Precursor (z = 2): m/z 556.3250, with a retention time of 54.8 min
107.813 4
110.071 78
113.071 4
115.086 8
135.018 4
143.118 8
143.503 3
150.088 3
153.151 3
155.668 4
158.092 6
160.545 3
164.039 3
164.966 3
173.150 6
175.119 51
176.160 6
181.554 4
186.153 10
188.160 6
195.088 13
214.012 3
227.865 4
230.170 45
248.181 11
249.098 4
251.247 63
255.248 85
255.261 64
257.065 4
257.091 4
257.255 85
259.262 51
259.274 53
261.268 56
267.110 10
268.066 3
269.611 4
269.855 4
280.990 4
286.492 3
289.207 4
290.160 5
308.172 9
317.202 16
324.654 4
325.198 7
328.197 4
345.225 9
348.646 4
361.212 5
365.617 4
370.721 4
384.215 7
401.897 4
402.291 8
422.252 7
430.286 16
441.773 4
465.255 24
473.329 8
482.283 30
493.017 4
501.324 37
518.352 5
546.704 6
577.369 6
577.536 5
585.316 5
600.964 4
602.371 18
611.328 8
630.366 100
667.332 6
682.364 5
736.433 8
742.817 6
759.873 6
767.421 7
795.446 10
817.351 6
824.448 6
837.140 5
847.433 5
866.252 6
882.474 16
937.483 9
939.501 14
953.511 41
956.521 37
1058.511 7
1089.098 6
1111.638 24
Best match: (+229.16)-SLAEHGLR
Match confidence: confident
Modified residues: a TMT 6/10/11-plex tag on the N-terminus
Elemental formula: C45[13C]4H83N14[15N]O14
Matched intensity: 38%
Backbone bonds with an ion: 7 of 7
Protein's organism: Mytilus galloprovincialis
Neutral mass: 1110.635 Da
Matched peaks: y1 (175.119) | y3 (345.225) | y4 (482.283) | y5 (611.328) | y6 (682.364) | y7 (795.446) | b1 (317.202) | b2 (430.286) | b3 (501.324) | b4 (630.366) | b5 (767.421) | b5(2+) (384.215) | b6 (824.448) | y1-NH3 (158.092) | y3-NH3 (328.197) | y4-NH3 (465.255) | a1 (289.207) | a2 (402.291) | a3 (473.329) | a4 (602.371) | prec (1111.638) | int HGL (308.172) | imm H (110.071) | whole tag (230.170)

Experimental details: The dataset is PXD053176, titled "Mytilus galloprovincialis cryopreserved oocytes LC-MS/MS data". Sample organism: Mytilus galloprovincialis. Sample details: material: oocytes; multiplexed conditions: seawater control, DMSO 1.5 M, ethylene glycol 1.5 M, each cryoprotectant with flash freezing or monitored slow freezing; fraction: 7. The protease used was trypsin. MS instrument: LTQ Orbitrap Elite.